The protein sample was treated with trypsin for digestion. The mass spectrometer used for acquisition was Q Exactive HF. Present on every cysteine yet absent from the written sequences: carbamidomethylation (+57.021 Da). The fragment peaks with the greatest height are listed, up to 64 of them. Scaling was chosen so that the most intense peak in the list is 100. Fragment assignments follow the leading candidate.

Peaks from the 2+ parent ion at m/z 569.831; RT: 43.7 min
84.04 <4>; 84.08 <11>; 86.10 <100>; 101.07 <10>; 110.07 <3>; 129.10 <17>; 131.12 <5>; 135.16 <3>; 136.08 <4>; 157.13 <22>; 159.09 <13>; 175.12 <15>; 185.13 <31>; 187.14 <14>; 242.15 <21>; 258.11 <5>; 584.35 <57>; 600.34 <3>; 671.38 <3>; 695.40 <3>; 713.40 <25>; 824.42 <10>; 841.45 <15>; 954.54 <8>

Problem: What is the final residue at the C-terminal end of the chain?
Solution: R (arginine).

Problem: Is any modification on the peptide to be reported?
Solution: Nope.

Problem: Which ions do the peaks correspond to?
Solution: 86.10 [Imm-L/I] | 584.35 [y6] | 185.13 [b2] | 713.40 [y7] | 157.13 [a2] | 242.15 [int(LQ)] | 175.12 [y1] | 841.45 [y8] | 101.07 [Imm-Q] | 824.42 [y8-NH3] | 954.54 [y9] | 258.11 [int(QE)] | 84.04 [Imm-E-H2O]

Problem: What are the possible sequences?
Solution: LALQEPGAIAR
Probability: 99%